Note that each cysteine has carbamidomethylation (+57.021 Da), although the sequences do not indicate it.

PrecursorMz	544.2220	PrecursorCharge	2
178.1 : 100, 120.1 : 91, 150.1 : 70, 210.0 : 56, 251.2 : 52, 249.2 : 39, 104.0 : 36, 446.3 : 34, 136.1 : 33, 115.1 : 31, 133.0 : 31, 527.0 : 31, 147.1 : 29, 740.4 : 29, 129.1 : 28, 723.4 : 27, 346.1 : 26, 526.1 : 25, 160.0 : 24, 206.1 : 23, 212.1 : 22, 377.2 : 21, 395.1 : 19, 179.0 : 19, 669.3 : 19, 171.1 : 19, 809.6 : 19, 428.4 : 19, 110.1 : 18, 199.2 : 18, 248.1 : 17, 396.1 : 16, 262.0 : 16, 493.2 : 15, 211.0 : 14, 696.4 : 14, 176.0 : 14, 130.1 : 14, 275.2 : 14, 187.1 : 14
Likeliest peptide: CSFCNAVVM (firm)
Modified residues: only the fixed ones
Backbone bonds with an ion: 6 of 8
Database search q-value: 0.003
Specificity: one end was not made by the enzyme
Identified fragments:
120.1: imm(F)
150.1: y1
249.2: y2
104.0: imm(M)
133.0: a1
740.4: b6
723.4: b6-NH3
377.2: b3-H2O
395.1: b3
669.3: b5
248.1: b2

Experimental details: Peptides were generated by digestion with trypsin. The method of fragmentation was HCD. Fragment m/z values are accurate only to about 0.5.